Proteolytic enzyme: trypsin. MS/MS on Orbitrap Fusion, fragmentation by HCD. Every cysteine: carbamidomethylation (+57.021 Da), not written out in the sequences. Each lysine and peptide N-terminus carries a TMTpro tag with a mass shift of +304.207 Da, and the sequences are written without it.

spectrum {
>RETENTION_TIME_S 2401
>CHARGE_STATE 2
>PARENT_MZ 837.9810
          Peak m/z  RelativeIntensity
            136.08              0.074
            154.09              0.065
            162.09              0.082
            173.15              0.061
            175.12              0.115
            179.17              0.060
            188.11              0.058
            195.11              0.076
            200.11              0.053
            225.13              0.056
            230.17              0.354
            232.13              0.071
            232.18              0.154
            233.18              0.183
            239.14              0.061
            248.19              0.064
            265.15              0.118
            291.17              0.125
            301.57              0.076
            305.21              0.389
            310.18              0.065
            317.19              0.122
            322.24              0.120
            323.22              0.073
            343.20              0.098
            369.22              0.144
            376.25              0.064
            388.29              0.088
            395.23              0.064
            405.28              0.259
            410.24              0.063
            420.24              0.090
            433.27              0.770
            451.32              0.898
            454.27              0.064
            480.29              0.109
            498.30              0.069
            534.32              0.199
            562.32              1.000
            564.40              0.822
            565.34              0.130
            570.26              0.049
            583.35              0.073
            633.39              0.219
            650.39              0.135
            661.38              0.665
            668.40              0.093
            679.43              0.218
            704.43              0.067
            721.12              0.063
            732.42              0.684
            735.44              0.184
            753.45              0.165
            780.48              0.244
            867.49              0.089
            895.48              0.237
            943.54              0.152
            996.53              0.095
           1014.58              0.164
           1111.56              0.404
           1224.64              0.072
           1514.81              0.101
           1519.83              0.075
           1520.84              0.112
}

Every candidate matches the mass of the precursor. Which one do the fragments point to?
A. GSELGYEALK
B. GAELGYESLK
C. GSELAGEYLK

Selected: B, GAELGYESLK. Matched b and y fragment ions: 4 for A, 10 for B and 4 for C.

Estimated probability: 95%
Labelled peaks: 562.32: b3 | 451.32: y1 | 564.40: y2 | 433.27: b2 | 732.42: b5 | 1111.56: b8 | 305.21: intact tag | 405.28: a2 | 780.48: y4 | 895.48: b6 | 534.32: a3 | 943.54: y5 | 867.49: a6 | 136.08: immonium Y | 1224.64: b9 | 704.43: a5